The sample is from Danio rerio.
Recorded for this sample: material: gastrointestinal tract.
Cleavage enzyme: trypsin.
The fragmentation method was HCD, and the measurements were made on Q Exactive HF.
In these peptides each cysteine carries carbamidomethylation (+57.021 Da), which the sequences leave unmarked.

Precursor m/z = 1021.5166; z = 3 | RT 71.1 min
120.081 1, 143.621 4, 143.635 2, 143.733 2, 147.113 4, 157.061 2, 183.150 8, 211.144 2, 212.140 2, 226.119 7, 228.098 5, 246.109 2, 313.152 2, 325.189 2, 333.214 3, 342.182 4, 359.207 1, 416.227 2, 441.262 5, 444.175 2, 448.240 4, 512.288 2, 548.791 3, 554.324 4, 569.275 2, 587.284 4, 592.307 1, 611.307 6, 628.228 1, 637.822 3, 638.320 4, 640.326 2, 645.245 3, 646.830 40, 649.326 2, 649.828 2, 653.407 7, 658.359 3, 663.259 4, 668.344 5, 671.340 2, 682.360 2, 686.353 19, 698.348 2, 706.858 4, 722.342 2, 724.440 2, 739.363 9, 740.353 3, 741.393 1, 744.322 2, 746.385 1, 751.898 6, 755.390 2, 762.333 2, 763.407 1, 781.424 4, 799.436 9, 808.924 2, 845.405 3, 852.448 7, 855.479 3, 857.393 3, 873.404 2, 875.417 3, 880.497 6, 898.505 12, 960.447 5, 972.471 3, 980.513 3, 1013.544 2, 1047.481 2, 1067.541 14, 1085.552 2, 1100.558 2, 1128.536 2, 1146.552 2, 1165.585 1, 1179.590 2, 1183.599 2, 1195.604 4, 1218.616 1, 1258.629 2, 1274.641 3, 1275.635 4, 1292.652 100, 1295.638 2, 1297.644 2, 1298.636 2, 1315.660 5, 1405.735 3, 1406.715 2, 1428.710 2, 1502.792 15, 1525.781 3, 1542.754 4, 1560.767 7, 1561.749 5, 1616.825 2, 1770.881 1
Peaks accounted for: 147.113: y1, 333.214: y3, 448.240: y4, 611.307: y5, 739.363: y6, 852.448: y7, 980.513: y8, 1067.541: y9, 1195.604: y10, 1292.652: y11, 646.830: y11++, 1405.735: y12, 1502.792: y13, 751.898: y13++, 1616.825: y14, 808.924: y14++, 246.109: b3, 587.284: b6, 686.353: b7, 799.436: b8, 898.505: b9, 1100.558: b11, 1258.629: b13, 1560.767: b16, 1770.881: b18, 722.342: y6-NH3, 1274.641: y11-H2O, 1275.635: y11-NH3, 637.822: y11-H2O++, 638.320: y11-NH3++, 157.061: b2-H2O, 228.098: b3-H2O, 569.275: b6-H2O, 668.344: b7-H2O, 781.424: b8-H2O, 880.497: b9-H2O, 1428.710: b15-H2O, 1542.754: b16-H2O, 658.359: a7, 183.150: PL-CO internal, 211.144: PL internal, 226.119: PQ internal, 313.152: PQS internal, 325.189: NPL internal, 342.182: PPF internal, 653.407: PPFVLV internal, 120.081: immonium F
Match: SSAPPFVLVSDGTTSNPLPQSQIQYDSVK [0.99]
Modified residues: none; Elemental formula: C135H212N34O47; Monoisotopic mass: 3061.5244 Da; Explained intensity: 74%; Protein match: Sucrase-isomaltase, intestinal (si, A0AC58HWA7); Protein's organism: Danio rerio; Measured neutral mass: 3061.528 Da; Cleavage: one end was not made by the enzyme; Residues the ladder does not order: S1-A3, P4-F6, S10-D11, G12-T13, T14-S15, S27-V28